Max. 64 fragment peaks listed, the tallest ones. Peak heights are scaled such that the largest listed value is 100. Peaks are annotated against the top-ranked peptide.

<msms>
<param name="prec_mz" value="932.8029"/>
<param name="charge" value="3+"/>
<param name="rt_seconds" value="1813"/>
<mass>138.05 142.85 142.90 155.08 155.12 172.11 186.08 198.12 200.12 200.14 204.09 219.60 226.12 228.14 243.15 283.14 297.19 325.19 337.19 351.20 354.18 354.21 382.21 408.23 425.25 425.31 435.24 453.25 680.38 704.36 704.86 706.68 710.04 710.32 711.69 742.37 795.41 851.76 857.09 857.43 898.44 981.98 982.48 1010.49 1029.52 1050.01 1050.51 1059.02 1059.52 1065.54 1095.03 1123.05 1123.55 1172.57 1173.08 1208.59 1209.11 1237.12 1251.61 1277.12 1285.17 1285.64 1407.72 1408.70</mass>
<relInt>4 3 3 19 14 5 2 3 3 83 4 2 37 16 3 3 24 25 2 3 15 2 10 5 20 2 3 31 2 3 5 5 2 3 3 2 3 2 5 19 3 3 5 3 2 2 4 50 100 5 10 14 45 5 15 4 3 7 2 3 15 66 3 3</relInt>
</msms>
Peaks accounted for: {"internal-PG": 155.08, "a2": 200.14, "internal-PGA": 226.12, "b2": 228.14, "internal-GAPG": 283.14, "a3": 297.19, "b3": 325.19, "a4": 354.21, "b4": 382.21, "a5": 425.25, "b5-H2O": 435.24, "b5": 453.25, "b8": 680.38, "y16++": 704.36, "y16++ M+1": 704.86, "y9": 795.41, "y31+++": 857.09, "b20-H2O++": 857.43, "y23++": 981.98, "y23++ M+1": 982.48, "y24++": 1010.49, "y25-H2O++": 1050.01, "y25-NH3++": 1050.51, "y25++": 1059.02, "y25++ M+1": 1059.52, "y13": 1065.54, "y27++": 1123.05, "y28++": 1172.57, "y15": 1251.61, "y16": 1407.72}
Rank 1: (cam)-GIPGAVGAPGPAGASGDRGEAGAAGPSGPAGPR
Assignment confidence: possible
Observed mass: 2795.387 Da

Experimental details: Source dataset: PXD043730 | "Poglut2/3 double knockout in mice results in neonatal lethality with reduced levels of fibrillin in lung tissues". Sample organism: Mus musculus. For digestion, trypsin was used. The instrument in this experiment was Q Exactive; ions were fragmented by HCD.